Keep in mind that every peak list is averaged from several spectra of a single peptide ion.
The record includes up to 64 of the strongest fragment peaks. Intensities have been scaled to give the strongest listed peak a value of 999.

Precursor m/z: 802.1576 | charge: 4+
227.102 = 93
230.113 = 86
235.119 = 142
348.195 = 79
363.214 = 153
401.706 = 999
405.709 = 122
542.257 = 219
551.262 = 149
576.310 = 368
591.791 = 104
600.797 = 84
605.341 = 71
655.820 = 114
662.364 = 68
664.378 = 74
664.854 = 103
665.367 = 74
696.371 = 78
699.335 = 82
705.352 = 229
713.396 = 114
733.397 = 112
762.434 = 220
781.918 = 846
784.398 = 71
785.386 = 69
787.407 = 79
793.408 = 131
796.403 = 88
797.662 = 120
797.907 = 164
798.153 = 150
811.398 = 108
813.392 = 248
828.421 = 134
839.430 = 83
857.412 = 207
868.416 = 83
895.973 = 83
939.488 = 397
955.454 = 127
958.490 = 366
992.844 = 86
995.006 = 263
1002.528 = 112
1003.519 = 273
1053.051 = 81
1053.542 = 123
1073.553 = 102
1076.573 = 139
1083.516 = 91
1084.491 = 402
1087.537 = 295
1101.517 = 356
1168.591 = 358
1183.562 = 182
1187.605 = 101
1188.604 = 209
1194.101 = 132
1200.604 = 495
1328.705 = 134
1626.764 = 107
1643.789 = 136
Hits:
  QTLVRN(+0.98)N(+0.98)GSEVQSLDPHKIEGVPESNISR, probability 0.99
Mods: deamidation on N6 and deamidation on N7; Share of listed intensity explained: 72%; Cleavages seen: 15 of 28; Taxon: Escherichia coli; Residues whose order the peaks leave open: Q1-T2, L3-N6, G8-E10, Q12-S13, K18-I19, G21-V22, S25-R29
Peak annotations:
401.71	y7++
781.92	y14++
1084.49	b10-NH3
576.31	y5
958.49	y9
1101.52	b10
1087.54	y10
813.39	b15-H2O++
705.35	y6
542.26	b10-H2O++
1183.56	b11-NH3
797.91	prec-NH3++++
363.21	internal PHK
798.15	prec-NH3++++ 13C
551.26	b10++
235.12	internal PH
1643.79	b15
1328.71	y12
828.42	b7
1194.10	b22-NH3++
793.41	y22+++
955.45	b9-NH3
1053.54	y19++ 13C
405.71	b7-H2O++
797.66	prec-H2O++++
655.82	b12-H2O++
713.40	b6
733.40	y13++
811.40	b7-NH3
1626.76	b15-NH3
591.79	b11-H2O++
227.10	internal PE
1083.52	b10-H2O
230.11	b2
992.84	y27+++
600.80	b11++
895.97	y16++
839.43	y15++
868.42	b8-NH3
699.34	b13-H2O++
1053.05	y19++
348.20	b6-H2O++
696.37	b6-NH3
605.34	internal PHKIE
784.40	y7-H2O
785.39	y7-NH3
662.36	internal PHKIEG

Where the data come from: Sample: Escherichia coli. Fragmentation mode: HCD.